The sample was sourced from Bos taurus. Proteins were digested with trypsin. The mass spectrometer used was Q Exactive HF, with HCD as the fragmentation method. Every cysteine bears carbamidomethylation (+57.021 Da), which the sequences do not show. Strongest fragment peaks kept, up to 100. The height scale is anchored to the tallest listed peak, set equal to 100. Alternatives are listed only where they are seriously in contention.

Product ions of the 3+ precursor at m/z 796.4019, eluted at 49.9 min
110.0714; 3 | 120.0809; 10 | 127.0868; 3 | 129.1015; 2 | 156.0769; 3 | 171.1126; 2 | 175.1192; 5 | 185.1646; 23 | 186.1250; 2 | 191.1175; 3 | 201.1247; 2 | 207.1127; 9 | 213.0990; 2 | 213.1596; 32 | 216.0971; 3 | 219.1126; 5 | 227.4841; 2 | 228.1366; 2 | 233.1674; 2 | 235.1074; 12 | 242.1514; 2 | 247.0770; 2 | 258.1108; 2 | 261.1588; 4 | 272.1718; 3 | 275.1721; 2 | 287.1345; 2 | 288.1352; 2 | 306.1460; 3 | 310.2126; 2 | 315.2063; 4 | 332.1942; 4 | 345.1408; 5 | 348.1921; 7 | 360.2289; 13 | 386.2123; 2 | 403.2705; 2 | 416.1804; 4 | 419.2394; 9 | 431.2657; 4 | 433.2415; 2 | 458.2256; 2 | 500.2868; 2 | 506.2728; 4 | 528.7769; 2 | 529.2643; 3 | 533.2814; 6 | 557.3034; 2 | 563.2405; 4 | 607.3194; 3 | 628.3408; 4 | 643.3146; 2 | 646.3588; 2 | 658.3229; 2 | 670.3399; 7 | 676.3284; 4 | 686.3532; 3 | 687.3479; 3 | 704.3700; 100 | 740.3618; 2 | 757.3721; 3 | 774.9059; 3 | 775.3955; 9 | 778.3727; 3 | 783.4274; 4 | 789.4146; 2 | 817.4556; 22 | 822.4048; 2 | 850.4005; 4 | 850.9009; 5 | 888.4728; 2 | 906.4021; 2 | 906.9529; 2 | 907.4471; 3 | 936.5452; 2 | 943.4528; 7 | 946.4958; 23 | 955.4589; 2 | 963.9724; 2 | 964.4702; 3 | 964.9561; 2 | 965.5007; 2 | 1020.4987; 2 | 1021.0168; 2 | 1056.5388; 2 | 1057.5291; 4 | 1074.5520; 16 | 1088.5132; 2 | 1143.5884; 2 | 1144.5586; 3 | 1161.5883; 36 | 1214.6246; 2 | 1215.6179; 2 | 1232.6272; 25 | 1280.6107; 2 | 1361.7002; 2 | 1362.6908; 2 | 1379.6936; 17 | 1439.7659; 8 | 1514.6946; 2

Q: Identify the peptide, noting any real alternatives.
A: SFLLNLGKDDNNLCLHFNPR [confident]

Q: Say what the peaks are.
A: 175.1192 -> y1, 272.1718 -> y2, 386.2123 -> y3, 533.2814 -> y4, 670.3399 -> y5, 783.4274 -> y6, 943.4528 -> y7, 1056.5388 -> y8, 528.7769 -> y8²⁺, 1514.6946 -> y12, 850.4005 -> y14²⁺, 906.9529 -> y15²⁺, 963.9724 -> y16²⁺, 1020.4987 -> y17²⁺, 235.1074 -> b2, 348.1921 -> b3, 955.4589 -> y16-NH3²⁺, 557.3034 -> b5-H2O, 207.1127 -> a2, 110.0714 -> imm H, 120.0809 -> imm F, 850.9009 -> y14²⁺ 13C, 907.4471 -> y15²⁺ 13C, 964.4702 -> y16²⁺ 13C
Further peaks fit a co-eluting peptide: VLFASQEIPTSPFR [z=2] - 213.1596 -> b2, 360.2289 -> b3, 419.2394 -> y3, 431.2657 -> b4, 506.2728 -> y4, 607.3194 -> y5, 646.3588 -> b6, 704.3700 -> y6, 775.3955 -> b7, 817.4556 -> y7, 946.4958 -> y8, 1074.5520 -> y9, 1161.5883 -> y10, 1232.6272 -> y11, 1379.6936 -> y12